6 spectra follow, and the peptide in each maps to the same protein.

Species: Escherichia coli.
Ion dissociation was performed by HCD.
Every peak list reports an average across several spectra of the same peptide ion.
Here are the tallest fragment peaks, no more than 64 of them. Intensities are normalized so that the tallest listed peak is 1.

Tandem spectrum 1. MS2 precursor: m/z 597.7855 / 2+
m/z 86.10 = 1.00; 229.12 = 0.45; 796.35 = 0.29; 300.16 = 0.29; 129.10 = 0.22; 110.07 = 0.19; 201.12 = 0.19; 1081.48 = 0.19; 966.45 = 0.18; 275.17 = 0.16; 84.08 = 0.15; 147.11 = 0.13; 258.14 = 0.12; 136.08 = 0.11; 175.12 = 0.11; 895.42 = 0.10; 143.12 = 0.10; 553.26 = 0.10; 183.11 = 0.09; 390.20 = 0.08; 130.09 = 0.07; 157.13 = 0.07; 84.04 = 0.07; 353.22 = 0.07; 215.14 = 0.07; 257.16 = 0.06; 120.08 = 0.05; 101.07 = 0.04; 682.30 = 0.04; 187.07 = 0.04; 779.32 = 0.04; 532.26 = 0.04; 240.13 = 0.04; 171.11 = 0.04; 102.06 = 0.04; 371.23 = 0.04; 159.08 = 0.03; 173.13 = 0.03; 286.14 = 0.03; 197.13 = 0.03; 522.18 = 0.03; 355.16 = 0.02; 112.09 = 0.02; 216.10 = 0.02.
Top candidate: IDAVNEYN[Deamidated]QK, very high, 99%
Fragment matches: immonium E-H2O (84.04), immonium K-NH3 (84.08), immonium L/I (86.10), immonium Q (101.07), immonium E (102.06), y1-H2O (129.10), y1-NH3 (130.09), immonium Y (136.08), AV-CO internal (143.12), y1 (147.11), DA-CO internal (159.08), AV internal (171.11), DA internal (187.07), a2 (201.12), b2 (229.12), y2-H2O (257.16), y2-NH3 (258.14), y2 (275.17), DAV internal (286.14), b3 (300.16), y3 (390.20), NEYN[Deamidated] internal (522.18), y4 (553.26), y5 (682.30), y6-NH3 (779.32), y6 (796.35), y7 (895.42), y8 (966.45), y9 (1081.48)

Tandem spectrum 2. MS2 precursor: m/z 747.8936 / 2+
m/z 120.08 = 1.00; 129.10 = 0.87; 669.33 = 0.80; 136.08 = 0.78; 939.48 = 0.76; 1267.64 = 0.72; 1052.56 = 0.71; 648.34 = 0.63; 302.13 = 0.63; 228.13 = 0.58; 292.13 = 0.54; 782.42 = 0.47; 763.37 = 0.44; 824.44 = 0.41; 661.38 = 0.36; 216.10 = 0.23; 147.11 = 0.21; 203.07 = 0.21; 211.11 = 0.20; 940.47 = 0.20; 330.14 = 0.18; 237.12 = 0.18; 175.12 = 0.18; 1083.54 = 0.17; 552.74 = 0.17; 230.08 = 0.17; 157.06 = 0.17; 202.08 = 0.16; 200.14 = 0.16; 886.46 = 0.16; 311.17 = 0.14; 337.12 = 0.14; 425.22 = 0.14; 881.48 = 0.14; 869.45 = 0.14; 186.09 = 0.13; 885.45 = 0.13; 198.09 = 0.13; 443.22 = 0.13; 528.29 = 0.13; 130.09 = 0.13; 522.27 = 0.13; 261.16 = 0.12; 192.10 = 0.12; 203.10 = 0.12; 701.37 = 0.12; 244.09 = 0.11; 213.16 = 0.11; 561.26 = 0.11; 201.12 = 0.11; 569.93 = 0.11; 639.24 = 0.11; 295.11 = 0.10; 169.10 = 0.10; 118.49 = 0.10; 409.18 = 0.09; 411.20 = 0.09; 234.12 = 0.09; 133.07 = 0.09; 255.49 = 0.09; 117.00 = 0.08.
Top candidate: INSQLDYSLNSLK, very high, 99%
Fragment matches: y1-H2O (129.10), y1-NH3 (130.09), immonium Y (136.08), y1 (147.11), a2 (200.14), b2-NH3 (211.11), b2 (228.13), NSQ internal (330.14), b4-H2O (425.22), b4 (443.22), y6 (661.38), y7 (824.44), y8 (939.48), y9 (1052.56), y11 (1267.64)

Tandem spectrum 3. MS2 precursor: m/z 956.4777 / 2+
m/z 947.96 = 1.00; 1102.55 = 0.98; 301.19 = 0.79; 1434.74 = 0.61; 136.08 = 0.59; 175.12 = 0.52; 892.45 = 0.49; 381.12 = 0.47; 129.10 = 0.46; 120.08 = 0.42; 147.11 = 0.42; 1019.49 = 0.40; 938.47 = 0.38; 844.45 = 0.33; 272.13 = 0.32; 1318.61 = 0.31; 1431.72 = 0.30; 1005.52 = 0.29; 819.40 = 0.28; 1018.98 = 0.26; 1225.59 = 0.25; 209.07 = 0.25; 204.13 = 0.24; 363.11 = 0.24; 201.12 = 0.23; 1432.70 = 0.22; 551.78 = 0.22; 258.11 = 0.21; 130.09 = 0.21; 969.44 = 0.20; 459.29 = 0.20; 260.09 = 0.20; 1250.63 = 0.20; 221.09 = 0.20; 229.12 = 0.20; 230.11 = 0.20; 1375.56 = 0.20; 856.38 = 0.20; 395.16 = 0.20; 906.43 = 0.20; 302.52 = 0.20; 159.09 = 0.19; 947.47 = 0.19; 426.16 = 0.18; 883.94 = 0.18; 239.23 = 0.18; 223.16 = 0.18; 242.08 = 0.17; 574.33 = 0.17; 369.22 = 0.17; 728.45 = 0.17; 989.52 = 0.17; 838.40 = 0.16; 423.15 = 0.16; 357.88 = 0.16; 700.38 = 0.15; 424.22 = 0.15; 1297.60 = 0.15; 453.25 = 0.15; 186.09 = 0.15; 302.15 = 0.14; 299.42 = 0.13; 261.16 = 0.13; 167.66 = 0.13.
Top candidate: IETHLEDMVAQAN[Deamidated]AQLK, very high, 99%
Fragment matches: y1-H2O (129.10), y1-NH3 (130.09), y1 (147.11), y4 (459.29), y5 (574.33), b7 (838.40), y8 (844.45), precursor-H2O²⁺ (947.47), precursor-NH3²⁺ (947.96), b8 (969.44), y12 (1318.61), y13 (1431.72), y13 iso1 (1432.70)

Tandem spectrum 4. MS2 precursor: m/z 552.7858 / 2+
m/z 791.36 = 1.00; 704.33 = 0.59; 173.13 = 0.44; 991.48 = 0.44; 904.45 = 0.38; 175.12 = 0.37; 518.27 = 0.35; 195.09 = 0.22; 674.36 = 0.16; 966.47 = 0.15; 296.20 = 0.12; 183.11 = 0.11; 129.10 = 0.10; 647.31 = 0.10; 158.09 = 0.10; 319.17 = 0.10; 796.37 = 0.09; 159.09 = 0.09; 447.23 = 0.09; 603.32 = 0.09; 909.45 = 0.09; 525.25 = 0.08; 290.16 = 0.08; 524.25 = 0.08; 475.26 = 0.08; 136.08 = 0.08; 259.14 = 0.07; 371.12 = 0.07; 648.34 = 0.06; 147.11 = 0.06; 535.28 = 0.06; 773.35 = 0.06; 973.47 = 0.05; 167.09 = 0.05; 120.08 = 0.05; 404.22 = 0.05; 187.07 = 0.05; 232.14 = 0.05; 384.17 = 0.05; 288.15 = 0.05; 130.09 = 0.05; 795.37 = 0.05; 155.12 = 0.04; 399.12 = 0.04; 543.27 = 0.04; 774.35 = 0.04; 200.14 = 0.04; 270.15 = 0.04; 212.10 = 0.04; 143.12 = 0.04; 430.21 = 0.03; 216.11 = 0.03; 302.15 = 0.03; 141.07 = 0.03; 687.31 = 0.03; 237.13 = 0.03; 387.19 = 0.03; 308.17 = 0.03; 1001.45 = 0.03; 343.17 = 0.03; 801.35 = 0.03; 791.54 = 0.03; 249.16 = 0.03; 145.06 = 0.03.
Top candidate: ISLSGEAQSGR, very high, 99%
Fragment matches: SG internal (145.06), y1-NH3 (158.09), a2 (173.13), y1 (175.12), b2-H2O (183.11), GE internal (187.07), y2 (232.14), SLS-H2O internal (270.15), SLS internal (288.15), b3-H2O (296.20), y3-NH3 (302.15), y3 (319.17), LSGE internal (387.19), y4-NH3 (430.21), y4 (447.23), y5 (518.27), y6 (647.31), y7-NH3 (687.31), y7 (704.33), y8-H2O (773.35), y8-H2O iso1 (774.35), y8 (791.36), y9 (904.45), y10-H2O (973.47), y10 (991.48)

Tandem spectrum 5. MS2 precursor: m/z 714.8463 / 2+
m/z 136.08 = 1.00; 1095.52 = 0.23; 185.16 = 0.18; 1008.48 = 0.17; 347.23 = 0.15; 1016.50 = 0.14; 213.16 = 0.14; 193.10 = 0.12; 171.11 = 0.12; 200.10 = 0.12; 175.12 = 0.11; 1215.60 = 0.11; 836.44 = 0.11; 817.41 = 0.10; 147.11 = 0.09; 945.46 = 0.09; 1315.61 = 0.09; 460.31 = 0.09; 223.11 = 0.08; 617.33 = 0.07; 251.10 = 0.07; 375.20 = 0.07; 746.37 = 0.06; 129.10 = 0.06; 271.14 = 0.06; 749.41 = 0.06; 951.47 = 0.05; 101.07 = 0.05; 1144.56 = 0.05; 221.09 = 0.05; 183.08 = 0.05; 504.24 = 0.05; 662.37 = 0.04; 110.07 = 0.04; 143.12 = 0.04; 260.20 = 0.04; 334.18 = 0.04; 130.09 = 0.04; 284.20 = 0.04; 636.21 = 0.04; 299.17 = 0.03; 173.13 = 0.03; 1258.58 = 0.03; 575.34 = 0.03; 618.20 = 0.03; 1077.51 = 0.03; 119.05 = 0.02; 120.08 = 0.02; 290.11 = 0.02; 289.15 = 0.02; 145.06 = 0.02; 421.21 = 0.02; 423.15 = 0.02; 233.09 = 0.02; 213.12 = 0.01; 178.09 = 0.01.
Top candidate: IGYSGDSSSDISLK, very high, 99%
Fragment matches: y1-H2O (129.10), y1-NH3 (130.09), immonium Y (136.08), a2 (143.12), SG internal (145.06), y1 (147.11), b2 (171.11), GY-CO internal (193.10), GY internal (221.09), YS-CO internal (223.11), YS-H2O internal (233.09), YS internal (251.10), y2 (260.20), b3 (334.18), y3 (347.23), b4 (421.21), YSGD internal (423.15), y4 (460.31), y5 (575.34), y6 (662.37), y7 (749.41), y8 (836.44), y9 (951.47), y10 (1008.48), y11-H2O (1077.51), y11 (1095.52), y12 (1258.58), y13 (1315.61)

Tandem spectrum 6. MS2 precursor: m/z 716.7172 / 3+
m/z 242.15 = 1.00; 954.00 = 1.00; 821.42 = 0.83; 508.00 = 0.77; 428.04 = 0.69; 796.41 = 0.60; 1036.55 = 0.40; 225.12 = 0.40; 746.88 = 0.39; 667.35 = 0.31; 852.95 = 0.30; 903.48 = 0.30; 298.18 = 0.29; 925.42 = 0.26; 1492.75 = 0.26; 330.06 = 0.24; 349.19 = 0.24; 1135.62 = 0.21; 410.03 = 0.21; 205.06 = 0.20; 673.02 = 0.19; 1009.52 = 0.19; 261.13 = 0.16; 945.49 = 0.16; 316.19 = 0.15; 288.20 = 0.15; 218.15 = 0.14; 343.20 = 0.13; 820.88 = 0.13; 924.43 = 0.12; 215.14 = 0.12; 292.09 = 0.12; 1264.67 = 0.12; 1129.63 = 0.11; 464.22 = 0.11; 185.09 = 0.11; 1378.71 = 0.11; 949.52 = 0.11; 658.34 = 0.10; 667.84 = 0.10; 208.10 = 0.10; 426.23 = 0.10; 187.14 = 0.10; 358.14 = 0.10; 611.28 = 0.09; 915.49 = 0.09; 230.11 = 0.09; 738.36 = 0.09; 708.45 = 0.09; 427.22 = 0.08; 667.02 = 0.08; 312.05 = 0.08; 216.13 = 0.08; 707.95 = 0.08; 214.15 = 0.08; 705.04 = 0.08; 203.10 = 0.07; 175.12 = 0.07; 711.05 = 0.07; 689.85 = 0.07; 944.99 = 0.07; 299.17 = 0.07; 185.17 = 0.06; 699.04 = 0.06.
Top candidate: IQTTLVNNEVSKPLFDMAK, very high, 99%
Fragment matches: TT-H2O internal (185.09), TL-CO internal (187.14), TT internal (203.10), a2 (214.15), TL internal (215.14), SK internal (216.13), y2 (218.15), b2-NH3 (225.12), QT internal (230.11), b2 (242.15), TTL-H2O internal (298.18), TTL-H2O internal iso1 (299.17), TTL internal (316.19), b3 (343.20), y3 (349.19), NNE internal (358.14), b4-H2O (426.23), b4-NH3 (427.22), y4 (464.22), y5 (611.28), y12²⁺ (689.85), precursor-NH3³⁺ (711.05), y13-NH3²⁺ (738.36), y13²⁺ (746.88), y14²⁺ (796.41), y7 (821.42), y15²⁺ (852.95), y16²⁺ (903.48), y17-H2O²⁺ (944.99), y17-NH3²⁺ (945.49), y8 (949.52), y17²⁺ (954.00), y18-NH3²⁺ (1009.52), y9 (1036.55), y10 (1135.62), y11 (1264.67), y12 (1378.71), y13 (1492.75)

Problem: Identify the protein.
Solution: Protein YdgA (ydgA, P77804).

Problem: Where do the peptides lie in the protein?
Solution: IETHLEDMVAQANAQLK (29-45), IQTTLVNNEVSKPLFDMAK (118-136), IGYSGDSSSDISLK (147-160), ISLSGEAQSGR (189-199), IDAVNEYNQK (200-209), INSQLDYSLNSLK (272-284).

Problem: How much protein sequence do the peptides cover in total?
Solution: Coverage = 84/502 residues = 17%.